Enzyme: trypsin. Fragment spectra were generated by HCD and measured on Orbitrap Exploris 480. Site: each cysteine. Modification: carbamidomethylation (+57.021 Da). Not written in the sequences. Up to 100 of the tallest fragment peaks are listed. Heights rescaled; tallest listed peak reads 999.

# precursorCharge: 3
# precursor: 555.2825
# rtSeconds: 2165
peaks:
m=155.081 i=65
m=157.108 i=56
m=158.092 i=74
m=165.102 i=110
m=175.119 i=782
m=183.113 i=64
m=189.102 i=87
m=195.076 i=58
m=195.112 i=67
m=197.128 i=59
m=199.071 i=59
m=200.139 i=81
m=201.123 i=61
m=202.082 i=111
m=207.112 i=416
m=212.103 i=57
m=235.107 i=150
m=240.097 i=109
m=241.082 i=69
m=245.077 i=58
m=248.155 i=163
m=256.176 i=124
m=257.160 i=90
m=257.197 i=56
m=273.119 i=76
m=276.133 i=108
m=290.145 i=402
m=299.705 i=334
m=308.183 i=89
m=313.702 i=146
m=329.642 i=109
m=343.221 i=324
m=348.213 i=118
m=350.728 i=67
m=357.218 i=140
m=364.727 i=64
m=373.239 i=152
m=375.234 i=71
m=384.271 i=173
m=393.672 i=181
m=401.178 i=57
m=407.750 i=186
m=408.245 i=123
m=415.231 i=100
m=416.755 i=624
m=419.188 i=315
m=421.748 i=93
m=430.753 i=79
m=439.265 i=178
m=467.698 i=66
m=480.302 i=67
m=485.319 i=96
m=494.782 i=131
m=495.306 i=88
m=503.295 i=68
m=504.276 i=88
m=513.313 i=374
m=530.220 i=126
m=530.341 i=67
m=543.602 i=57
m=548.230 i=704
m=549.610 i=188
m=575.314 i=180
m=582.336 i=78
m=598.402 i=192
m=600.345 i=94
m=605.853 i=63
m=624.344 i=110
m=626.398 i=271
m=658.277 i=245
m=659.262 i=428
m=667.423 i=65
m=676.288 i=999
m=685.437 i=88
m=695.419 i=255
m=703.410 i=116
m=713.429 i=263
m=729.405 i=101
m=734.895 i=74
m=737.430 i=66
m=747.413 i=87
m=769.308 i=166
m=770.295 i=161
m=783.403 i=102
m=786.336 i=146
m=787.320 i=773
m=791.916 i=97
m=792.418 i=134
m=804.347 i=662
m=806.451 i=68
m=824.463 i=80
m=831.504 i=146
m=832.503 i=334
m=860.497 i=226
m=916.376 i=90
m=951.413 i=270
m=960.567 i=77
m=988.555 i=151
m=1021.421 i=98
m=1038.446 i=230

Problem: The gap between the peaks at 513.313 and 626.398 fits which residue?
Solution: The gap equals 113.085 and corresponds to leucine or isoleucine (L/I), which has a residue mass of 113.084.

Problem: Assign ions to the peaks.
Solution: y1-H2O = 157.11; y1-NH3 = 158.09; y1 = 175.12; internal LS-H2O = 183.11; internal LS = 201.12; internal SF-CO = 207.11; internal SF = 235.11; internal ED = 245.08; b4-H2O 2+ = 248.16; b2 = 256.18; b4 2+ = 257.16; y2-NH3 = 273.12; internal FQ = 276.13; y2 = 290.15; b5 2+ = 313.70; y5-H2O 2+ = 329.64; b6-H2O 2+ = 348.21; b6 2+ = 357.22; b3 = 384.27; y6-H2O 2+ = 393.67; y3-H2O = 401.18; y3 = 419.19; b7-H2O 2+ = 421.75; b7 2+ = 430.75; y7-NH3 2+ = 467.70; a4 = 485.32; b8 2+ = 494.78; b4-H2O = 495.31; b4 = 513.31; y4-H2O = 530.22; y4 = 548.23; p-NH3 3+ = 549.61; a5 = 598.40; b5 = 626.40; y5-H2O = 658.28; y5-NH3 = 659.26; y5 = 676.29; a6 = 685.44; b6-H2O = 695.42; b6 = 713.43; y6-H2O = 786.34; y6-NH3 = 787.32; y6 = 804.35; a7 = 832.50; b7 = 860.50; y7 = 951.41; a8 = 960.57; b8 = 988.56; y8-NH3 = 1021.42; y8 = 1038.45

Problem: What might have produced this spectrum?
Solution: {"RVKELSFQQEEDR": 0.99}

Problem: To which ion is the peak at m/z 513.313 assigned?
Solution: Peak at m/z 513.313, assigned b4: the first 4 residues (RVKE), charge 1+.

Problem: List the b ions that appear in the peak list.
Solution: b2, b3, b4, b5, b6, b7 and b8.